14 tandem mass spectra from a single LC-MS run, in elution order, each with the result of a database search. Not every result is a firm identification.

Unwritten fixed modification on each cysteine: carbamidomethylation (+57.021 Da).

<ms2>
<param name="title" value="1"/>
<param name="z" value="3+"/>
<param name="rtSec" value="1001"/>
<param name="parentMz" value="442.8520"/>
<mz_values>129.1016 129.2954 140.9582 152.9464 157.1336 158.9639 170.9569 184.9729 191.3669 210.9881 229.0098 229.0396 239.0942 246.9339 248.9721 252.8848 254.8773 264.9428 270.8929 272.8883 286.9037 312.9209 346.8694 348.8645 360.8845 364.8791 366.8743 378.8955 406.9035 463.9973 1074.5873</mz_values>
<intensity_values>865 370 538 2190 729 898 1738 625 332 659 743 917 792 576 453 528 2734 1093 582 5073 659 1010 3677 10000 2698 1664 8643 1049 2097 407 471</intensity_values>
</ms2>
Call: unidentified

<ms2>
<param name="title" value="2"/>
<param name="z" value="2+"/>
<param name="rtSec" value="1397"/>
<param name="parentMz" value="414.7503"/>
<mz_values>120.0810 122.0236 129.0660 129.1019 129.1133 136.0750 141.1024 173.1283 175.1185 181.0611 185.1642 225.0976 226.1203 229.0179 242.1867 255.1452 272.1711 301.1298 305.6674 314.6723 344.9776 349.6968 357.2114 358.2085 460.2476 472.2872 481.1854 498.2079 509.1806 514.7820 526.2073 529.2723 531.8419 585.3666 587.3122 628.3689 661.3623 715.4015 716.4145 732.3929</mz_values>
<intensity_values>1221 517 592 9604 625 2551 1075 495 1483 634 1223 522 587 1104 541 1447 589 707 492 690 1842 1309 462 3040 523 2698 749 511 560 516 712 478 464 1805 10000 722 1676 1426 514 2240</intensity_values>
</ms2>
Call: LKDSLPR, likely, 80%
Annotation:
m/z 587.31: y5
m/z 358.21: y6 2+
m/z 472.29: y4
m/z 175.12: y1
m/z 255.15: y2-NH3
m/z 715.40: y6
m/z 349.70: y6-NH3 2+
m/z 129.11: imm(R)
m/z 272.17: y2
m/z 242.19: b2
m/z 357.21: b3

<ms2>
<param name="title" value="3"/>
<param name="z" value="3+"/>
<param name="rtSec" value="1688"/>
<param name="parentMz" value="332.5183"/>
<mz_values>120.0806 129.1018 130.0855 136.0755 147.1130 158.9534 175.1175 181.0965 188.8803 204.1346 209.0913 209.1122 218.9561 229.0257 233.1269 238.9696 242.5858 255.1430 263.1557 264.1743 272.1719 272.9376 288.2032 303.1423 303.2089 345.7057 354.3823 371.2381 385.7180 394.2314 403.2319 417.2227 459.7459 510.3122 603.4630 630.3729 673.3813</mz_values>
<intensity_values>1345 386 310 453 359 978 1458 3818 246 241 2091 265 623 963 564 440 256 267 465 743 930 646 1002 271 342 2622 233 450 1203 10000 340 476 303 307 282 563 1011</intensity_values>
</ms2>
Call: unknown

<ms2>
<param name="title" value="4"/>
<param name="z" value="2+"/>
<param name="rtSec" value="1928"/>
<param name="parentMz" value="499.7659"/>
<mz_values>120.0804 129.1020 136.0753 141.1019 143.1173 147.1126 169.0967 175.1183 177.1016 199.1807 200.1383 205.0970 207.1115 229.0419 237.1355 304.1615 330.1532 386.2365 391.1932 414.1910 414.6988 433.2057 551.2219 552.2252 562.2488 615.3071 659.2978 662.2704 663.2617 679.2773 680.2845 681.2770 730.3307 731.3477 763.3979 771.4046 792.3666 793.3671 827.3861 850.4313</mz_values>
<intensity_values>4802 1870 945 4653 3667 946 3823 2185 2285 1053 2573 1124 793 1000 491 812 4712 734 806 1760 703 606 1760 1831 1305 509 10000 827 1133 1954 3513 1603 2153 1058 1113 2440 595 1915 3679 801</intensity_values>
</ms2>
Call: NIGVDNPAAK, likely, 75%
Annotation:
m/z 200.14: a2
m/z 771.40: y8
m/z 129.10: y1-H2O
m/z 147.11: y1
m/z 386.24: y4
m/z 615.31: y6
Likely co-fragmented peptide: GIPAPEEER, 2+, precursor 499.25. Ions: y1 175.12, y2 304.16, y3 433.21, y4 562.25, y5 659.30, y7 827.39

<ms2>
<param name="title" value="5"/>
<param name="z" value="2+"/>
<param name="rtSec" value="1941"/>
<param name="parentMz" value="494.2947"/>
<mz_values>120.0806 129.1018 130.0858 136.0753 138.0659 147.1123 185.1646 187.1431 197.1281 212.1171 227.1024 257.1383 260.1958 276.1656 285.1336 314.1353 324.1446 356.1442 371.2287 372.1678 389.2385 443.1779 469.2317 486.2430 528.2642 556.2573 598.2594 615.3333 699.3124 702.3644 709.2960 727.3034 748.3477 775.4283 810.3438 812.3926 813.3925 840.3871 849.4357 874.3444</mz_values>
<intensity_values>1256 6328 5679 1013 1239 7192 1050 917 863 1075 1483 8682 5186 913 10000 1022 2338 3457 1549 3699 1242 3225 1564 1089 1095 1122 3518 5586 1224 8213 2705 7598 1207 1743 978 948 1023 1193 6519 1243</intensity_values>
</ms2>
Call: no peptide assigned
A peptide near this m/z would explain some peaks: HFSPEELK, 2+, precursor 493.75. Ions: y1 147.11, y2 260.20, b2 285.13, b3 372.17, y3 389.24, b5 598.26, y5 615.33, y6 702.36, b6 727.30, b7 840.39, y7 849.44

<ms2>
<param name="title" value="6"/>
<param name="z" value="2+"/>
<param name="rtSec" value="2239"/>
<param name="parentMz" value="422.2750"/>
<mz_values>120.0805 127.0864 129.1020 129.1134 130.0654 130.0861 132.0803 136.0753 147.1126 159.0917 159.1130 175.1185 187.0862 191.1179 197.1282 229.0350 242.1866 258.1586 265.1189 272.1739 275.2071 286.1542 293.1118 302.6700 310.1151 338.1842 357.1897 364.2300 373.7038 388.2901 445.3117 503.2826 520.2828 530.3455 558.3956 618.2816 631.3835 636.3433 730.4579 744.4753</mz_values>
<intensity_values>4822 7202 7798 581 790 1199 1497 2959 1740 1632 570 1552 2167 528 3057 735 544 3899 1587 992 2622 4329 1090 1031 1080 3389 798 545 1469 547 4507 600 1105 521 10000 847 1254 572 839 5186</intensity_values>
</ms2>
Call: VWIGIKK, confident, 98%
Modified residues: none | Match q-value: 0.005 | Protein: Vesicle-fusing ATPase (NSF, P46459) | Organism: Homo sapiens
Annotation:
m/z 558.40: y5
m/z 129.10: y1-H2O
m/z 744.48: y6
m/z 445.31: y4
m/z 286.15: b2
m/z 258.16: a2
m/z 275.21: y2
m/z 147.11: y1
m/z 159.09: imm(W)
m/z 130.09: y1-NH3
m/z 357.19: internal WIG
m/z 388.29: y3
m/z 364.23: y6-NH3 2+
m/z 242.19: internal IK

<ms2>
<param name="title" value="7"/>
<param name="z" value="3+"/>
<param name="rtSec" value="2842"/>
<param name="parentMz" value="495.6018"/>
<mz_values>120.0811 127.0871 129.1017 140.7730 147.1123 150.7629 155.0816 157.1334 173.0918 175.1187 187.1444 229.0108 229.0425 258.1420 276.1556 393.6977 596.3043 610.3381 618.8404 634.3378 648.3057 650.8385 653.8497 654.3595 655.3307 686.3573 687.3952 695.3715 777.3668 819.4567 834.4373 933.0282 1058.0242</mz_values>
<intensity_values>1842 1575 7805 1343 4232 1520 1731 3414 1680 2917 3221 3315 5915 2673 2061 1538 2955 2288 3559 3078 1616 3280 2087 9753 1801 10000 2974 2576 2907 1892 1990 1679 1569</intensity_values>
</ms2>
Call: not identified

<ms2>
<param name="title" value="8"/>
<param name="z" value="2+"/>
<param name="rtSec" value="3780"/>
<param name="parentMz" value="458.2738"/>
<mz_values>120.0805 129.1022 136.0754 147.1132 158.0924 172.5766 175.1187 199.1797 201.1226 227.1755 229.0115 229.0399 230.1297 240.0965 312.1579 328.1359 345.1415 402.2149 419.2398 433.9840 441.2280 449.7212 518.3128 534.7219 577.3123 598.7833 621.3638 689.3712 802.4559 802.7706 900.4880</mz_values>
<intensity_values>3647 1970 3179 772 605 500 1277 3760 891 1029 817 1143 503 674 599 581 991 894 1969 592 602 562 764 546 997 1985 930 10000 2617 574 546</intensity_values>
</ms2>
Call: LLGNVPFR, probable, 85%
Modified residues: none | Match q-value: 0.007 | Protein: Protocadherin-19 (PCDH19, Q8TAB3) | Organism: Homo sapiens
Annotation:
m/z 689.37: y6
m/z 199.18: a2
m/z 120.08: imm(F)
m/z 802.46: y7
m/z 419.24: y3
m/z 175.12: y1
m/z 227.18: b2
m/z 402.21: y3-NH3
m/z 518.31: y4
m/z 158.09: y1-NH3

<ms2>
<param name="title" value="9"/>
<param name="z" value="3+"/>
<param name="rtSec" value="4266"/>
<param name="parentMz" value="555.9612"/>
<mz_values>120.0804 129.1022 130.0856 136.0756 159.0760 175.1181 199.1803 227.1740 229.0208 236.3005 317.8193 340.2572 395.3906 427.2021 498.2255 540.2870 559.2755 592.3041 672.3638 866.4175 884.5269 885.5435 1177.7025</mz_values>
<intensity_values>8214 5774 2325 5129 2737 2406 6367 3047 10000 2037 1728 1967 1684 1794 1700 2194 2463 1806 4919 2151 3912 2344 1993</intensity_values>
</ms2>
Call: not identified

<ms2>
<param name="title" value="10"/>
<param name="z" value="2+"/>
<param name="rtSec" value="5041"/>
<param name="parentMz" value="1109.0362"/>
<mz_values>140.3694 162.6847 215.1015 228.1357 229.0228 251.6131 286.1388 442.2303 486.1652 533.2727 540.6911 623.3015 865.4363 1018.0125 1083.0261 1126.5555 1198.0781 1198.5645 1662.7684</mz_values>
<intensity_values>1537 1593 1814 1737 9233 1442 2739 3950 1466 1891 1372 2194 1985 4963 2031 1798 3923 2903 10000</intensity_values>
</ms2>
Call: INVDIPEEANQNLSFGATER, possible, 60%
Annotation:
m/z 1662.77: y15
m/z 442.23: b4
m/z 533.27: y5
m/z 228.14: b2

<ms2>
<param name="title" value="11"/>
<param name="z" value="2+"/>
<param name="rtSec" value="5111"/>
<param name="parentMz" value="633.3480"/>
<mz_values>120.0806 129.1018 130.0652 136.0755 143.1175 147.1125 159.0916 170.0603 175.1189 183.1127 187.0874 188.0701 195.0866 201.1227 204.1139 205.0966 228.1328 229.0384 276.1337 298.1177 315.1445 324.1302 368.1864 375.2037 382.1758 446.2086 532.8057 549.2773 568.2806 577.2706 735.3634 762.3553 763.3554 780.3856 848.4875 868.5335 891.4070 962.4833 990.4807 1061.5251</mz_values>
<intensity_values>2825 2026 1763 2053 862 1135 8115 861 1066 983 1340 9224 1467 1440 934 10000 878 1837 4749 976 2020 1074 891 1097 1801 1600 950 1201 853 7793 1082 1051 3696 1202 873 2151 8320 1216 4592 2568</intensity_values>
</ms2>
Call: unknown

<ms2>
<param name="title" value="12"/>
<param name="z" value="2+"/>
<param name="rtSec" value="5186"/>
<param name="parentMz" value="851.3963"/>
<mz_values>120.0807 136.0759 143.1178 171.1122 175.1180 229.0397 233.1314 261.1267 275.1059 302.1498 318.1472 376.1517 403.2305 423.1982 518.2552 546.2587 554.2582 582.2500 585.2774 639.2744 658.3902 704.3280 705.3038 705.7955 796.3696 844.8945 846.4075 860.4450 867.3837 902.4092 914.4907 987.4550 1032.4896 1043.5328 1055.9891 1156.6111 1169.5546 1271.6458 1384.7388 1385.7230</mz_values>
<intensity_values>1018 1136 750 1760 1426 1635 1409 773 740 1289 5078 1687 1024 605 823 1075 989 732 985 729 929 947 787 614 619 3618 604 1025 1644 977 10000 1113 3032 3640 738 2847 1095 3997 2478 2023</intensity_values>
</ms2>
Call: unknown
A peptide near this m/z would explain some peaks: AVM[+15.9949]IDLEPTVVDEVR, 2+, precursor 851.44. Ions: b2 171.11, y1 175.12, b3 318.15, y3 403.23, y4 518.26, b5 546.26, y8 914.49, y9 1043.53, y11 1271.65, y12 1384.74

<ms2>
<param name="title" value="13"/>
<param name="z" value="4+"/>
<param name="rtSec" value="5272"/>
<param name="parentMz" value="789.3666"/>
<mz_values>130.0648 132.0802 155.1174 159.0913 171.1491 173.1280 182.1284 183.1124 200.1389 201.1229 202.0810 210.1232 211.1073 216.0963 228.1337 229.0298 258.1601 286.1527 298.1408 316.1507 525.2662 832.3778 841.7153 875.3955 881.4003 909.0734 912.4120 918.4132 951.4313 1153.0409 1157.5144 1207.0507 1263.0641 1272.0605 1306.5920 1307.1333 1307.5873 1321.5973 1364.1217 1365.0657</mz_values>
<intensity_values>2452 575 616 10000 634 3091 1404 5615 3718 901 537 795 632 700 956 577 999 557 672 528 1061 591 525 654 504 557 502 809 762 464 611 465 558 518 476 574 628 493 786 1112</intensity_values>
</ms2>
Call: no reliable match

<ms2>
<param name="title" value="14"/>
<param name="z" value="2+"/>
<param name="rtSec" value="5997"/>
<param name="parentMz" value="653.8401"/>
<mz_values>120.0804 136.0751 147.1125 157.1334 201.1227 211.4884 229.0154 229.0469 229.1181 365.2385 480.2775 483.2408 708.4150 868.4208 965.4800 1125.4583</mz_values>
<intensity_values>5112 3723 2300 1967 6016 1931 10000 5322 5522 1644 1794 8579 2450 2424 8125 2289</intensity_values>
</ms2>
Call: DILPCLDGYLK, probable, 90%
Modified residues: only the fixed ones | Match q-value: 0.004 | Protein: DNA-dependent protein kinase catalytic subunit (PRKDC, P78527) | Organism: Homo sapiens
Annotation:
m/z 483.24: y8 2+
m/z 965.48: y8
m/z 201.12: a2
m/z 229.12: b2
m/z 136.08: imm(Y)
m/z 868.42: y7
m/z 147.11: y1
m/z 480.28: y4

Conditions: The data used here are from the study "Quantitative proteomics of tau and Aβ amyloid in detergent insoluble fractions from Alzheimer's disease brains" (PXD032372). Species sampled: Homo sapiens. Conditions of this sample: material: frontal cortex; clinical group: Alzheimer's disease. Cleavage enzyme: trypsin. Fragmentation was carried out by HCD, with Orbitrap Eclipse as the instrument.